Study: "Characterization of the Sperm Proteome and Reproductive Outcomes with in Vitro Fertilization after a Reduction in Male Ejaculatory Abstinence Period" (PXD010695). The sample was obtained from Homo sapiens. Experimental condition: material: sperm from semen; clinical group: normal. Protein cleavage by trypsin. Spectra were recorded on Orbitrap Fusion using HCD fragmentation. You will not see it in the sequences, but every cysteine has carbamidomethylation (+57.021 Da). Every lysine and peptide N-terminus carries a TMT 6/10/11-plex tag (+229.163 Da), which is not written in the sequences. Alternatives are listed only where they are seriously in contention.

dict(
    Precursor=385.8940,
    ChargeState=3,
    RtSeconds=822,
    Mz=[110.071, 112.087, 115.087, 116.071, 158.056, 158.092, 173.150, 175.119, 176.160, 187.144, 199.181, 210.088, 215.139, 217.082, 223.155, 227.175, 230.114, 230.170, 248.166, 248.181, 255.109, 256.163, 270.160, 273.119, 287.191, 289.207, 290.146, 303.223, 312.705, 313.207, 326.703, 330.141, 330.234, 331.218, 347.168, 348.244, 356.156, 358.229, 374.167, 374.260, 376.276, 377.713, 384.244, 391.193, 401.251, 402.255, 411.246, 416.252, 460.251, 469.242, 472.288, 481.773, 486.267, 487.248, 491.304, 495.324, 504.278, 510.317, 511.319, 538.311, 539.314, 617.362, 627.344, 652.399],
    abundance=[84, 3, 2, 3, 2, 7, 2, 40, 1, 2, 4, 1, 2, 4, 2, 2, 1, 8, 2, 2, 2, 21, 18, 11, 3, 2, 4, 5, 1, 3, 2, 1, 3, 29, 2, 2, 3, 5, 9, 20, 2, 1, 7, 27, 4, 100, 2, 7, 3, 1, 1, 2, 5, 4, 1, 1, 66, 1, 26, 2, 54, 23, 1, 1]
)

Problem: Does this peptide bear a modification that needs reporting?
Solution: No modifications to list.

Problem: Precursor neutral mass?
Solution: That works out to 1154.660 Da: (m/z − 1.00728) × 3.

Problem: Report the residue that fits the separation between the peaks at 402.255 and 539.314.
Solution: Peak-to-peak difference 137.059; matches histidine (H), residue mass 137.059.

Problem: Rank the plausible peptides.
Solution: TAHILTDR (confident)

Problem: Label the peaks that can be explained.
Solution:
175.119  y1
290.146  y2
391.193  y3
504.278  y4
617.362  y5
377.713  y6(2+)
331.218  b1
402.255  b2
539.314  b3
270.160  b3(2+)
652.399  b4
326.703  b4(2+)
158.092  y1-NH3
273.119  y2-NH3
374.167  y3-NH3
486.267  y4-H2O
487.248  y4-NH3
384.244  b2-H2O
303.223  a1
374.260  a2
511.319  a3
187.144  internal LT-CO
199.181  internal IL-CO
215.139  internal LT
217.082  internal TD
227.175  internal IL
110.071  Imm-H
112.087  Imm-R-NH3
230.170  whole tag